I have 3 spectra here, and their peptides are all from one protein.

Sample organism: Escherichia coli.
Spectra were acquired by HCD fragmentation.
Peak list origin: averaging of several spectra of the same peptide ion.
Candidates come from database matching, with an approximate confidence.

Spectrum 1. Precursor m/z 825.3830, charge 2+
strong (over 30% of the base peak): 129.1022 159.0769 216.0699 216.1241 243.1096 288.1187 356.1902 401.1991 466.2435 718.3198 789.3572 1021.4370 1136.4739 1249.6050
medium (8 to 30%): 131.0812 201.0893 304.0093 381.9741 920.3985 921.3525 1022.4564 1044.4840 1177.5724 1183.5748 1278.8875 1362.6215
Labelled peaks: 466.2435 y3, 718.3198 y5, 789.3572 y6, 920.3985 y7, 1021.4370 y8, 1136.4739 y9, 1362.6215 y11, 159.0769 b2, 288.1187 b3, 401.1991 b4, 131.0812 a2, 201.0893 AE internal, 1022.4564 y8 iso1
Top hit: SAELLDTMAHDYRQ, almost certain, 99%

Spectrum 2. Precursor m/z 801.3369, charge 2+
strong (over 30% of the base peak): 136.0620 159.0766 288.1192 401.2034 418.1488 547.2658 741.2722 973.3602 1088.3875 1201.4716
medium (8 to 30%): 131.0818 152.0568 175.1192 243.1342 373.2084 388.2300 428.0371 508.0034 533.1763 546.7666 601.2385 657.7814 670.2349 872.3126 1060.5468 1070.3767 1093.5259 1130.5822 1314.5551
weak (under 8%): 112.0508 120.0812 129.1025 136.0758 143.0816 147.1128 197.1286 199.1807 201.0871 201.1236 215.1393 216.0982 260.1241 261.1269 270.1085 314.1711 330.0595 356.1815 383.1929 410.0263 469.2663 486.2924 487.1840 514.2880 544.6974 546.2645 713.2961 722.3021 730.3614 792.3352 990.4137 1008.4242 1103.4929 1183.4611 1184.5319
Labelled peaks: 175.1192 y1, 418.1488 y2, 533.1763 y3, 670.2349 y4, 741.2722 y5, 872.3126 y6, 973.3602 y7, 487.1840 y7++, 1088.3875 y8, 544.6974 y8++, 1201.4716 y9, 601.2385 y9++, 1314.5551 y10, 657.7814 y10++, 722.3021 y11++, 159.0766 b2, 288.1192 b3, 401.2034 b4, 514.2880 b5, 730.3614 b7, 1184.5319 b11, 1070.3767 y8-H2O, 1183.4611 y9-H2O, 713.2961 y11-H2O++, 270.1085 b3-H2O, 383.1929 b4-H2O, 131.0818 a2, 260.1241 a3, 373.2084 a4, 486.2924 a5, 792.3352 p-H2O++, 201.0871 AE internal, 215.1393 EL-CO internal, 243.1342 EL internal, 314.1711 AEL internal, 136.0758 imm Y
Top hit: SAELLDTMAHDY(ph)R, almost certain, 99%

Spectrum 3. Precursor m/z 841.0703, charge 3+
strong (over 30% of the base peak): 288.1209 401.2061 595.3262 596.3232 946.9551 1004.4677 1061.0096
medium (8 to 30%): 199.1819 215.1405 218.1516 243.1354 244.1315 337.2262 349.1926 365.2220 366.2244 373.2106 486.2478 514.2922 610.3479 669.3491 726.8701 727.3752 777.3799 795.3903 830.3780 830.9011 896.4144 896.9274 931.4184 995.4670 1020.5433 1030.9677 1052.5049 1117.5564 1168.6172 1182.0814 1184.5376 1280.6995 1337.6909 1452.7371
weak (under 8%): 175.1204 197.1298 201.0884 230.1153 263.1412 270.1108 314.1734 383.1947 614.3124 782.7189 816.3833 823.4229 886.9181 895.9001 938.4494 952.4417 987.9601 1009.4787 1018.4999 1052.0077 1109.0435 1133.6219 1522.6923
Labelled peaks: 218.1516 y2, 349.1926 y3, 486.2478 y4, 614.3124 y5, 777.3799 y6, 1337.6909 y10, 669.3491 y10++, 726.8701 y11++, 795.3903 y12++, 830.9011 y13++, 946.9551 y15++, 1004.4677 y16++, 1061.0096 y17++, 1117.5564 y18++, 1182.0814 y19++, 288.1209 b3, 401.2061 b4, 514.2922 b5, 1184.5376 b11, 816.3833 b14++, 938.4494 y15-NH3++, 995.4670 y16-H2O++, 1052.0077 y17-H2O++, 1052.5049 y17-NH3++, 1109.0435 y18-NH3++, 270.1108 b3-H2O, 383.1947 b4-H2O, 1009.4787 b17-H2O++, 373.2106 a4, 201.0884 AE internal, 215.1405 EL-CO internal, 243.1354 EL internal, 314.1734 AEL internal, 727.3752 y11++ iso1
Top hit: SAELLDTMAHDYRQLYQHMAK, almost certain, 99%

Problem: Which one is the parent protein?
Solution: Z-ring associated protein G (zapG, P0ADW3).

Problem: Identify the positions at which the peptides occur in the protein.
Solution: SAELLDTMAHDYR (59-71), SAELLDTMAHDYRQ (59-72), SAELLDTMAHDYRQLYQHMAK (59-79).

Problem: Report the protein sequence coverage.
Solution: Coverage = 21/132 residues = 16%.